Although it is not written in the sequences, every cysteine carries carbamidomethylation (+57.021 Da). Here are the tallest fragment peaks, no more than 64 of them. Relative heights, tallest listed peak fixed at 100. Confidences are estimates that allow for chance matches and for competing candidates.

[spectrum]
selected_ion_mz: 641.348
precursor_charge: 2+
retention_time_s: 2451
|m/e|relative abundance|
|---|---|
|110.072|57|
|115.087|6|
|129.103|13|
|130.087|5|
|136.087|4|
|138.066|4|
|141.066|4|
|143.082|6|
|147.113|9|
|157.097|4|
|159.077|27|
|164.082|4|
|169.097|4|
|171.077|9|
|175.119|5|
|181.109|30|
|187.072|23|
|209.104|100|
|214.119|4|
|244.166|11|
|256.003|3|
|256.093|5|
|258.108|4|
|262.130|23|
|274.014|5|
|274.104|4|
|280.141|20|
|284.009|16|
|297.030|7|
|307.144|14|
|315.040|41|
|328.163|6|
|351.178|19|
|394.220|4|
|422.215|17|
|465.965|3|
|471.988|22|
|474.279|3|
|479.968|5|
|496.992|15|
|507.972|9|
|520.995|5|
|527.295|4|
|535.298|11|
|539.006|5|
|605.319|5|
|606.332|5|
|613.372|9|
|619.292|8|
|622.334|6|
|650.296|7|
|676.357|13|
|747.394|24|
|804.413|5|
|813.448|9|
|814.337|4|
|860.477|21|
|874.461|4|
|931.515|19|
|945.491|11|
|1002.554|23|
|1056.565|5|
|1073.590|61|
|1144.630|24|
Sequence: HAAAALAAMNGRK, probability 0.99
Formula: C53H92N20O15S
Monoisotopic mass: 1280.6772 Da
Matched intensity: 61%
Protein match: Cytotoxic granule associated RNA binding protein TIA1 (TIA1, P31483)
Organism: Homo sapiens
Measured neutral mass: 1280.681 Da
Fragment matches: b2 (209.104) | y11 (1073.590) | imm H (110.072) | a2 (181.109) | y7 (747.394) | y12 (1144.630) | b3-H2O (262.130) | y10 (1002.554) | y8 (860.477) | b3 (280.141) | y9 (931.515) | b4 (351.178) | b5 (422.215) | y1-H2O (129.103) | y6 (676.357) | b6 (535.298) | y1 (147.113) | internal AA-CO (115.087) | internal AA (143.082) | b7 (606.332) | y5 (605.319) | y1-NH3 (130.087) | y11-NH3 (1056.565) | a5 (394.220) | internal AAA (214.119) | y4 (474.279)

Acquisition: Source species: Homo sapiens. The sample: strain: HEK293T; material: cells; method: Q Exactive, data-dependent MS/MS. The peptides result from digestion with trypsin. Acquired with HCD fragmentation.